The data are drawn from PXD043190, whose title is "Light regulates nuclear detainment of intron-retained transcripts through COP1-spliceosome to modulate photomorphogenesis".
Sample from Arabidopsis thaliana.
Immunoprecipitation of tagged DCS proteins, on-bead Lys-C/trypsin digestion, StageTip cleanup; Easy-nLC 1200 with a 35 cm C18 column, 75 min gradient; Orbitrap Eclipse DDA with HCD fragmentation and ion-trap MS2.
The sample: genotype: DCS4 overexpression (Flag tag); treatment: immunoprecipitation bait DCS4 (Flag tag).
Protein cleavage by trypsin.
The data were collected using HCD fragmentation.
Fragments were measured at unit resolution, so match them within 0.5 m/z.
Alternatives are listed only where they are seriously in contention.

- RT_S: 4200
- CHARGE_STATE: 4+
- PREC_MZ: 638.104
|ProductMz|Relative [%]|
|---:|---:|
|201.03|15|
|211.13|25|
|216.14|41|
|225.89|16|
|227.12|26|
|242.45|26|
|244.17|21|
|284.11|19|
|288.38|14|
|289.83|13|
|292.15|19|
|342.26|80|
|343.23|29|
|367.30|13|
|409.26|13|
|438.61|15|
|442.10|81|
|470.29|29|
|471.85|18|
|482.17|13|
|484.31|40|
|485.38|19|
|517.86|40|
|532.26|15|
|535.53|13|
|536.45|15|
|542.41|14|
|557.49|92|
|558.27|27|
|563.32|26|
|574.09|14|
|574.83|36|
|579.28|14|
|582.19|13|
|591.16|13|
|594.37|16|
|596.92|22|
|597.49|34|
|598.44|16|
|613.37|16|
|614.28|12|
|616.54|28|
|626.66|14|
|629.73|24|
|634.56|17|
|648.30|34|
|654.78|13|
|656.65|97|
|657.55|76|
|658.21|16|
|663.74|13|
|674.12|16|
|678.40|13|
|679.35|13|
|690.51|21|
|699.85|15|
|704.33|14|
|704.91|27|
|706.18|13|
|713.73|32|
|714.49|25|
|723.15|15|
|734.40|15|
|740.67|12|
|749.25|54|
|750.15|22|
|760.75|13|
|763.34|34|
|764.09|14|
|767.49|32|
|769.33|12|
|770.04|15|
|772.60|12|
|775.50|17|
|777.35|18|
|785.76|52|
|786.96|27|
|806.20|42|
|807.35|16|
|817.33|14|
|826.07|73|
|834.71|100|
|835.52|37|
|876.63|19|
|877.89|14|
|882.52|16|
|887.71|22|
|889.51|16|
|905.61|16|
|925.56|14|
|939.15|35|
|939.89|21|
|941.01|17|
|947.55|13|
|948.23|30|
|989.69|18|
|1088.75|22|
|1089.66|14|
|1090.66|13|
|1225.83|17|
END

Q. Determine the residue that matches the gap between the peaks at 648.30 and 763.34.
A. The distance between the peaks is 115.04, which fits the residue mass of aspartate (D), 115.03.

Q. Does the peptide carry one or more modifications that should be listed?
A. None to report.

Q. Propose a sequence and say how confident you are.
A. KDFGSIDILVHSLANGPEVSKPLL - 0.99

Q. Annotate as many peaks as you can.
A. {"834.71": "b16++", "656.65": "y6 or b12++", "557.49": "y5", "442.10": "y8++", "342.26": "y3", "749.25": "b14++", "785.76": "y7", "806.20": "b15++", "216.14": "a2", "648.30": "b6", "763.34": "b7", "713.73": "b13++", "470.29": "y4", "786.96": "y7 M+1", "227.12": "b2-NH3 or y2-H2O", "1088.75": "b10", "244.17": "b2", "882.52": "y8", "613.37": "b11++", "1089.66": "b10 M+1", "947.55": "b18++"}

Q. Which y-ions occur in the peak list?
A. y3, y4, y5, y7 and y8.

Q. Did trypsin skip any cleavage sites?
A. 1 in total, after K1.